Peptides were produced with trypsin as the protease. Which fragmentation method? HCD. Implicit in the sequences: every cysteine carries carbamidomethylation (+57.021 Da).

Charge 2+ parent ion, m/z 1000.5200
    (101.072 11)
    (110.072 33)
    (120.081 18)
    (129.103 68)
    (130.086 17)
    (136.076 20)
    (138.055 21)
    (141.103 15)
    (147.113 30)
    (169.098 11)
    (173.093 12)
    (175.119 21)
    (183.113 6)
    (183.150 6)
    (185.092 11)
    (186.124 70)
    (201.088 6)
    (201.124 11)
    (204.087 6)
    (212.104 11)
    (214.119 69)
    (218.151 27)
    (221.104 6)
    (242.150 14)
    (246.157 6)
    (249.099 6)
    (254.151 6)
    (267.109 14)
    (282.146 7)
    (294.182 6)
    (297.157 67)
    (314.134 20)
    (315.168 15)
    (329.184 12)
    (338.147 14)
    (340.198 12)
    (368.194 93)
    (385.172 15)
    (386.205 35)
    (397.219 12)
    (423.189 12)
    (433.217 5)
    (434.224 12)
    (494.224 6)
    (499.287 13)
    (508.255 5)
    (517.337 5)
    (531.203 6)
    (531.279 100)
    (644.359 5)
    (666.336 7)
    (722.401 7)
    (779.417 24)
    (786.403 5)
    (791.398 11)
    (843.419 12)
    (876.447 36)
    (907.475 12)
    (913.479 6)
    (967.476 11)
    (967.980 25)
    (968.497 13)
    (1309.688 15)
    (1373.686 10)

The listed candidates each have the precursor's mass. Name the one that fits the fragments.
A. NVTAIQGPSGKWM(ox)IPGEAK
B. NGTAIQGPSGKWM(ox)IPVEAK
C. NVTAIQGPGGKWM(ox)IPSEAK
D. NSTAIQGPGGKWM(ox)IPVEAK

C = NVTAIQGPGGKWM(ox)IPSEAK. Looking at matched b and y ions, we get 7 for A, 2 for B, 11 for C and 2 for D.

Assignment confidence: 99%
Annotation: 531.279 y5 | 368.194 b4-H2O | 186.124 a2 | 214.119 b2 | 129.103 y1-H2O | 297.157 b3-H2O | 386.205 b4 | 147.113 y1 | 218.151 y2 | 314.134 internal PSE | 130.086 y1-NH3 | 385.172 internal PSEA | 315.168 b3 | 1309.688 y13-CH4SO | 242.150 internal IQ | 499.287 b5 | 340.198 internal PGGK | 173.093 internal TA | 329.184 y3-H2O | 434.224 y4 | 791.398 y7 | 212.104 internal GPG | 185.092 internal PS | 201.124 y2-NH3 | 101.072 immonium Q | 1373.686 y13 | 201.088 internal EA | 913.479 y8-CH4SO | 644.359 y6